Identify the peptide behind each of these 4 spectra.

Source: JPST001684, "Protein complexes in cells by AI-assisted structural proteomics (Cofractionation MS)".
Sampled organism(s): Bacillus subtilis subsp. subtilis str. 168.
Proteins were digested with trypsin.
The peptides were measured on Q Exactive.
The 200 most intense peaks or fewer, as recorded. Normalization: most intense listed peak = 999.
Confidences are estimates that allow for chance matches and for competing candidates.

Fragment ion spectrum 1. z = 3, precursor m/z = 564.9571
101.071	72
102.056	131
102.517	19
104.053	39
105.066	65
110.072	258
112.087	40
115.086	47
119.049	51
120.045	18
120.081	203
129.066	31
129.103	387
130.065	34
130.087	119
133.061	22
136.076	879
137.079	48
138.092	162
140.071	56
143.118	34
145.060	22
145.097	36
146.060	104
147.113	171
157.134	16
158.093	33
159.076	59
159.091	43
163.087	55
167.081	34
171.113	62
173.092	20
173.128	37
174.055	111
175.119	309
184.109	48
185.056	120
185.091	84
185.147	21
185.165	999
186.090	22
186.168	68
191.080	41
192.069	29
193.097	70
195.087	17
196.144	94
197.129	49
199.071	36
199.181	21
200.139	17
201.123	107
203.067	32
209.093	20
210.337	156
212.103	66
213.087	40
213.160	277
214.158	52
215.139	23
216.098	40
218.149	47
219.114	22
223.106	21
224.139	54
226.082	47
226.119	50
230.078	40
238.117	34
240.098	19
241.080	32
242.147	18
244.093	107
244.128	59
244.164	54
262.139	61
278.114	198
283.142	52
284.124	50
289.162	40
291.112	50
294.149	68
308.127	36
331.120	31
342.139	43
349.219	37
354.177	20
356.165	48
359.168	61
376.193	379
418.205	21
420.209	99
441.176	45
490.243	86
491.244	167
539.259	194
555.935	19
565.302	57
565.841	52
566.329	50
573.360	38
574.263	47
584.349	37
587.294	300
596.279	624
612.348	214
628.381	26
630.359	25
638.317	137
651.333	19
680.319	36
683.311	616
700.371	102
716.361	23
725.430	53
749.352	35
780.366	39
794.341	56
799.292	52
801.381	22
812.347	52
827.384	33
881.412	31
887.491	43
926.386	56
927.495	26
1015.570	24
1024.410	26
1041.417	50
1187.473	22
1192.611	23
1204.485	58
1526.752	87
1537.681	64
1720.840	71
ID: VGRLGELSDQFASADK [99%]
Identified fragments: imm(Q) = 101.071 | imm(E) = 102.056 | imm(R-NH3) = 112.087 | imm(F) = 120.081 | a2 = 129.103 | y1-NH3 = 130.087 | y1 = 147.113 | y2-H2O = 244.128 | y2 = 262.139 | y4 = 420.209 | y5 = 491.244 | a6 = 584.349 | b6 = 612.348 | y6 = 638.317 | b14++ = 716.361 | b7 = 725.430 | y7-NH3 = 749.352 | y8 = 881.412 | b9 = 927.495

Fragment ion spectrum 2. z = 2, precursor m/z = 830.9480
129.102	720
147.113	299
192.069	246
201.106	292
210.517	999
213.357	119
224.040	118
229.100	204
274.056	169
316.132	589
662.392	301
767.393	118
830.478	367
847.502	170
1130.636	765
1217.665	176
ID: KSPMSPWGKPTLGFK [90%]
Identified fragments: y1-H2O = 129.102 | y1 = 147.113 | int SPM = 316.132 | y6 = 662.392 | y8 = 847.502 | y10 = 1130.636 | y11 = 1217.665

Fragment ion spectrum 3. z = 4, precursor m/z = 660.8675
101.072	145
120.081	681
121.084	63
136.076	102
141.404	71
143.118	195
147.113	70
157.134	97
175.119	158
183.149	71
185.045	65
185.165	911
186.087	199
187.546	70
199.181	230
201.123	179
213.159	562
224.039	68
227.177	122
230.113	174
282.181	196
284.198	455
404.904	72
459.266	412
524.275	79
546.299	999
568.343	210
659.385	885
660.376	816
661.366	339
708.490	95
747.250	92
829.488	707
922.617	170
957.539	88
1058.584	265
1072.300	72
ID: VIAIGNPLGQQFSGTVTQGIISGLNR [90%]
Identified fragments: imm(Q) = 101.072 | imm(F) = 120.081 | imm(F) 13C = 121.084 | y1 = 175.119 | a2 = 185.165 | int GQ = 186.087 | int II-CO = 199.181 | int TV = 201.123 | b2 = 213.159 | int II = 227.177 | int TQ = 230.113 | b3 = 284.198 | y4 = 459.266 | y5 = 546.299 | b6 = 568.343 | y8 = 829.488 | y9 = 957.539 | y10 = 1058.584

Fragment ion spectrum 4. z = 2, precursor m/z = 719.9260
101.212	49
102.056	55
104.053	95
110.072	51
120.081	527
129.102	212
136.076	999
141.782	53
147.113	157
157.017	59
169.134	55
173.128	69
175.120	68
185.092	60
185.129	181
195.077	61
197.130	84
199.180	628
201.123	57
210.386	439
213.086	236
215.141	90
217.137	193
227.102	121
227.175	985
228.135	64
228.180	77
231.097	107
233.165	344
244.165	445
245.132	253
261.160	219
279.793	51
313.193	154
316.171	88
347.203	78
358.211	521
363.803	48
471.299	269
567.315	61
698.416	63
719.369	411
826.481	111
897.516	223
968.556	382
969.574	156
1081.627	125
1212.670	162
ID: ILMLAAQNILNPK [99%]
Identified fragments: imm(M) = 104.053 | y1-H2O = 129.102 | y1 = 147.113 | int LA = 185.129 | a2 = 199.180 | int LM-CO = 217.137 | b2 = 227.175 | int NI = 228.135 | b2 13C = 228.180 | y2 = 244.165 | int LM = 245.132 | b3 = 358.211 | b4 = 471.299 | y6 = 698.416 | y7 = 826.481 | y8 = 897.516 | b9 = 968.556 | b10 = 1081.627 | y11 = 1212.670